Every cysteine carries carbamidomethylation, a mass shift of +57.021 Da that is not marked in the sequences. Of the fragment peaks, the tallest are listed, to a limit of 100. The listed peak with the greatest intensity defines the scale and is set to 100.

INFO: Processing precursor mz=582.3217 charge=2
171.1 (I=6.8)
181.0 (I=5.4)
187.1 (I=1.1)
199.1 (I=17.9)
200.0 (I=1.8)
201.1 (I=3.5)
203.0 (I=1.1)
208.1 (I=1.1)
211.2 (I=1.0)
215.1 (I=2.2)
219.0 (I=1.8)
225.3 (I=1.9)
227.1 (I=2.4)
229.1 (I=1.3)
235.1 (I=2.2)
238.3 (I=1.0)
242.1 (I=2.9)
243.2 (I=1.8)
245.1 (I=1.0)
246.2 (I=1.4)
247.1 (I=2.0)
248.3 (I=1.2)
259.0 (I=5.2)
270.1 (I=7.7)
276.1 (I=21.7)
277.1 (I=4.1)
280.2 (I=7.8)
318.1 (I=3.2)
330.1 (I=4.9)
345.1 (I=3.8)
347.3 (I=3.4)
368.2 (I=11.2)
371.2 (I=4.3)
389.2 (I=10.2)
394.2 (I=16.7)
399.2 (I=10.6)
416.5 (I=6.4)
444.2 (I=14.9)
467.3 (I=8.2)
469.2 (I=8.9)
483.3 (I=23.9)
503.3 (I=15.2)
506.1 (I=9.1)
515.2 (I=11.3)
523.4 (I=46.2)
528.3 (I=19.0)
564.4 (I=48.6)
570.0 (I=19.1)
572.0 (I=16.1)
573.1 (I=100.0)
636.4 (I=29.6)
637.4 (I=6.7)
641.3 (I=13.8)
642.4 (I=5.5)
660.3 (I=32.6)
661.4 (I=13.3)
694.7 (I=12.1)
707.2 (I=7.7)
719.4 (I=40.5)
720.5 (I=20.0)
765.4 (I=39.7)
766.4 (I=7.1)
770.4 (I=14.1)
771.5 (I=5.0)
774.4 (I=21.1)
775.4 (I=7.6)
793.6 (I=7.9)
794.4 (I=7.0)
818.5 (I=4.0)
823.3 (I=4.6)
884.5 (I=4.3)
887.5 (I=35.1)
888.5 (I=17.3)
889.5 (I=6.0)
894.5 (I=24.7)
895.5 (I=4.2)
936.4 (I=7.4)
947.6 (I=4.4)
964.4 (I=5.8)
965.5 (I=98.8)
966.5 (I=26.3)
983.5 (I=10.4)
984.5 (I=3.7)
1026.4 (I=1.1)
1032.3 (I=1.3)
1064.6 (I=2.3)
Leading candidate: VVAEELENVR(+6) [near certain]
PTMs: a heavy SILAC label on R10
Explained intensity: 49%
Bonds covered: 9 of 9
Source protein: F-box only protein 22 (FBXO22, Q8NEZ5)
Position in protein: 87-96
Taxon: Homo sapiens
Measured neutral mass: 1162.629 Da
Order taken from the database: none
Fragment ions: 573.1: p-H2O^2, 965.5: y8, 523.4: y4, 765.4: y6, 636.4: y5, 894.5: y7, 483.3: y8^2, 528.3: b5, 199.1: b2, 394.2: y3, 770.4: b7, 641.3: b6, 399.2: b4, 983.5: b9, 280.2: y2, 270.1: b3, 766.4: y6 13C, 171.1: a2, 637.4: y5 13C, 642.4: b6 13C, 771.5: b7 13C, 884.5: b8, 371.2: a4, 895.5: y7 13C, 984.5: b9 13C, 1064.6: y9

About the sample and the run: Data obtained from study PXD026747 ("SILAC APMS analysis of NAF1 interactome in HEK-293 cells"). The material is from Homo sapiens. Sample details: strain: Flp-In T-REx 293; material: cells; time: 3 h induction. Cleavage enzyme: trypsin. Recorded on LTQ Orbitrap Elite. Fragment m/z values are accurate only to about 0.5.